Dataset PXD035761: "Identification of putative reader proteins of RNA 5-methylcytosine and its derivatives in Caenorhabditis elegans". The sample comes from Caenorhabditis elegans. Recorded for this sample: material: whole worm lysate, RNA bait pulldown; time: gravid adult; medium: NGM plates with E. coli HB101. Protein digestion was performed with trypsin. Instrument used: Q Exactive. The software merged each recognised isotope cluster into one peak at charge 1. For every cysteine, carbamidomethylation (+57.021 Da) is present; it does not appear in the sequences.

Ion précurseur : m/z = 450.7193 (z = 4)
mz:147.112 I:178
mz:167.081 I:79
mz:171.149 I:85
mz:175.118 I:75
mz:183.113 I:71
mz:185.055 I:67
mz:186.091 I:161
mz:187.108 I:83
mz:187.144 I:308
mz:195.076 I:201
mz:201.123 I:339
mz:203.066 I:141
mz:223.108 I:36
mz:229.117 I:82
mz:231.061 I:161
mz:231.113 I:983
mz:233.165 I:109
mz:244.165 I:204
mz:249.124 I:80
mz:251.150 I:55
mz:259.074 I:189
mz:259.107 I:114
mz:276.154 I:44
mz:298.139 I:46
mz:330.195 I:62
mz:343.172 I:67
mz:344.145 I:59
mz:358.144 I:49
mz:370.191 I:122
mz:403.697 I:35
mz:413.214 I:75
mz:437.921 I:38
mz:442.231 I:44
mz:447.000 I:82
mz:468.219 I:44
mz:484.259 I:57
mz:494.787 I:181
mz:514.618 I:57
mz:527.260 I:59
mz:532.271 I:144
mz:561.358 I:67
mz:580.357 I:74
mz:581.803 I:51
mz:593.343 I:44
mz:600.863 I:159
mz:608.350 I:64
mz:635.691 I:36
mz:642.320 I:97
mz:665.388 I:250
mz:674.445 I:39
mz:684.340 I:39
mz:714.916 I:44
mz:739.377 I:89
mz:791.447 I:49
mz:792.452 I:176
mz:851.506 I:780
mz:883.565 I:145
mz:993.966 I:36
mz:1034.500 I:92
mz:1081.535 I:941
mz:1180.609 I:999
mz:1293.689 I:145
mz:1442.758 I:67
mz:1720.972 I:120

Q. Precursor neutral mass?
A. Evaluating 4 × (m/z − 1.00728) gives 1798.848 Da.

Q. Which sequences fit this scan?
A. EFDDLVARDPSAAHEK
Confidence: confident

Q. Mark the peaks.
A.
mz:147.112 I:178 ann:y1
mz:167.081 I:79 ann:unassigned
mz:171.149 I:85 ann:unassigned
mz:175.118 I:75 ann:unassigned
mz:183.113 I:71 ann:unassigned
mz:185.055 I:67 ann:unassigned
mz:186.091 I:161 ann:unassigned
mz:187.108 I:83 ann:unassigned
mz:187.144 I:308 ann:unassigned
mz:195.076 I:201 ann:unassigned
mz:201.123 I:339 ann:unassigned
mz:203.066 I:141 ann:unassigned
mz:223.108 I:36 ann:unassigned
mz:229.117 I:82 ann:unassigned
mz:231.061 I:161 ann:unassigned
mz:231.113 I:983 ann:unassigned
mz:233.165 I:109 ann:unassigned
mz:244.165 I:204 ann:unassigned
mz:249.124 I:80 ann:a2
mz:251.150 I:55 ann:unassigned
mz:259.074 I:189 ann:unassigned
mz:259.107 I:114 ann:b2-H2O
mz:276.154 I:44 ann:y2
mz:298.139 I:46 ann:unassigned
mz:330.195 I:62 ann:unassigned
mz:343.172 I:67 ann:int ARD
mz:344.145 I:59 ann:int DDL
mz:358.144 I:49 ann:unassigned
mz:370.191 I:122 ann:y7^2+
mz:403.697 I:35 ann:unassigned
mz:413.214 I:75 ann:y3
mz:437.921 I:38 ann:unassigned
mz:442.231 I:44 ann:unassigned
mz:447.000 I:82 ann:unassigned
mz:468.219 I:44 ann:unassigned
mz:484.259 I:57 ann:unassigned
mz:494.787 I:181 ann:unassigned
mz:514.618 I:57 ann:unassigned
mz:527.260 I:59 ann:unassigned
mz:532.271 I:144 ann:y10-H2O^2+
mz:561.358 I:67 ann:unassigned
mz:580.357 I:74 ann:unassigned
mz:581.803 I:51 ann:y11-H2O^2+
mz:593.343 I:44 ann:unassigned
mz:600.863 I:159 ann:unassigned
mz:608.350 I:64 ann:unassigned
mz:635.691 I:36 ann:unassigned
mz:642.320 I:97 ann:y6
mz:665.388 I:250 ann:unassigned
mz:674.445 I:39 ann:unassigned
mz:684.340 I:39 ann:unassigned
mz:714.916 I:44 ann:unassigned
mz:739.377 I:89 ann:y7
mz:791.447 I:49 ann:unassigned
mz:792.452 I:176 ann:unassigned
mz:851.506 I:780 ann:unassigned
mz:883.565 I:145 ann:unassigned
mz:993.966 I:36 ann:unassigned
mz:1034.500 I:92 ann:unassigned
mz:1081.535 I:941 ann:y10
mz:1180.609 I:999 ann:y11
mz:1293.689 I:145 ann:y12
mz:1442.758 I:67 ann:unassigned
mz:1720.972 I:120 ann:unassigned

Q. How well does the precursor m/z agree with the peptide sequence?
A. m/z calculated: 450.7194. Resulting error: -0.3 ppm.

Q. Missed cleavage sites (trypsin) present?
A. 1 skipped, after R8.